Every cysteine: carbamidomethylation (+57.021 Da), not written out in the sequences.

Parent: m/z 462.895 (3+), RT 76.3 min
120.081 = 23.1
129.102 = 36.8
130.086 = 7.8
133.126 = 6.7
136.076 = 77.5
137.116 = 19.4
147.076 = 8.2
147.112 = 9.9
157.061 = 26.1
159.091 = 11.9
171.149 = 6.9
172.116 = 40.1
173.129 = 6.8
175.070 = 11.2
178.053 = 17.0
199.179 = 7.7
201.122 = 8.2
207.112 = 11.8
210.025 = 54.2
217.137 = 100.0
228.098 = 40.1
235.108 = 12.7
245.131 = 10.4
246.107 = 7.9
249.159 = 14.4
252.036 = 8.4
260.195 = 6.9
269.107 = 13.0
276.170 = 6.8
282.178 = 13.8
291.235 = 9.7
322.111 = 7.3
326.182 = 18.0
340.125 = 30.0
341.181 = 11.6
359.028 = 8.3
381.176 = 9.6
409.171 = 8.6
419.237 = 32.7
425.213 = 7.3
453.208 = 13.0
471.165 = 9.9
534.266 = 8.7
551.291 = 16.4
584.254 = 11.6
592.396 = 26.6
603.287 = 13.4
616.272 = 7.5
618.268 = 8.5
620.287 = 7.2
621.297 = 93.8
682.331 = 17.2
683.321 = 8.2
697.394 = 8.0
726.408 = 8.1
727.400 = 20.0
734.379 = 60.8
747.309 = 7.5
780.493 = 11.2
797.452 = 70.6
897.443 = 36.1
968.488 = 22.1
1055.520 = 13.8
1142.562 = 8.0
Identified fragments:
a2	217.137
y5	621.297
imm(Y)	136.076
y6	734.379
SSA-H2O internal	228.098
y7	897.443
y3	419.237
SDH internal	340.125
y8	968.488
y2	282.178
y9	1055.520
y5-H2O	603.287
ISDH internal	453.208
b2	245.131
SDHM internal	471.165
y4	534.266
SSAY internal	409.171
y10	1142.562
SSA internal	246.107
y1-H2O	133.126
Top candidate: MLSSAYISDHMK(+4) (99%)
Elemental formula: C59H91[2H]4N15O19S2
Calculated mass: 1385.6621 Da
Explained intensity: 48%
Bonds covered: 9 of 11
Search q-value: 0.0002
Order not fixed by the main ion series: M1-L2, M11-K12

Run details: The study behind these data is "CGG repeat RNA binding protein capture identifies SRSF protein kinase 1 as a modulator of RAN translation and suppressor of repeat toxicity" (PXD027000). The sample is from Homo sapiens. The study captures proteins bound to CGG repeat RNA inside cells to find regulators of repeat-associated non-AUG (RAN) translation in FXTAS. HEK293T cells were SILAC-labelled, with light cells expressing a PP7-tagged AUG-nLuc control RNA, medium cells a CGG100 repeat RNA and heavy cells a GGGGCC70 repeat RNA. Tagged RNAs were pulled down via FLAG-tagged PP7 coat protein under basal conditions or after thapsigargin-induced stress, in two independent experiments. Enzyme used for proteolysis: trypsin. The measurements used Orbitrap Fusion as the mass spectrometer and HCD for fragmentation.